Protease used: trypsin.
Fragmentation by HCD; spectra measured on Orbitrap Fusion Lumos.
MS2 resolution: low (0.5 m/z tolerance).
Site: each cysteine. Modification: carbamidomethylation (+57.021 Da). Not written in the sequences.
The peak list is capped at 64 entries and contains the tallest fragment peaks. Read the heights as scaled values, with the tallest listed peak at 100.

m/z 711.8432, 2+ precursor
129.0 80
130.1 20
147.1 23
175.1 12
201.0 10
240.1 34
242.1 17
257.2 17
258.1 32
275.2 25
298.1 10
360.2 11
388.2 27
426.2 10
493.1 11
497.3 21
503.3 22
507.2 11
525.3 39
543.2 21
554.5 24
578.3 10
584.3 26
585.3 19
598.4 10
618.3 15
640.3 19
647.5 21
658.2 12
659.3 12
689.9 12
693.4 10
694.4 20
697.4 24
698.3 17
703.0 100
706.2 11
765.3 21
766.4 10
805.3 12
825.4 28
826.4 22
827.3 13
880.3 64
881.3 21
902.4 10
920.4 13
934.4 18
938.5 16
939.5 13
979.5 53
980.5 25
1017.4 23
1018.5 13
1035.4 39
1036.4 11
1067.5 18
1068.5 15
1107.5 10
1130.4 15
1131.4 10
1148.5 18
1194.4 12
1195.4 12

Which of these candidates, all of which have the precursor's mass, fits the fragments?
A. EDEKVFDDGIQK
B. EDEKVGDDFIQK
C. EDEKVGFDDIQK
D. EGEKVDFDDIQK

The answer is D.

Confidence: 99%
Peak annotations: 129.0: y(1)-18; 147.1: y(1); 257.2: y(2)-18; 258.1: y(2)-17; 275.2: y(2); 298.1: b(3)-18; 388.2: y(3); 426.2: b(4)-18; 503.3: y(4); 525.3: b(5)-18; 543.2: b(5); 554.5: y(9)^2; 618.3: y(5); 640.3: b(6)-18; 647.5: y(11)^2; 658.2: b(6); 703.0: precursor-18^2; 765.3: y(6); 766.4: y(6) iso1; 805.3: b(7); 880.3: y(7); 881.3: y(7) iso1; 902.4: b(8)-18; 920.4: b(8); 979.5: y(8); 980.5: y(8) iso1; 1017.4: b(9)-18; 1018.5: b(9)-18 iso1; 1035.4: b(9); 1036.4: b(9) iso1; 1107.5: y(9); 1130.4: b(10)-18; 1148.5: b(10)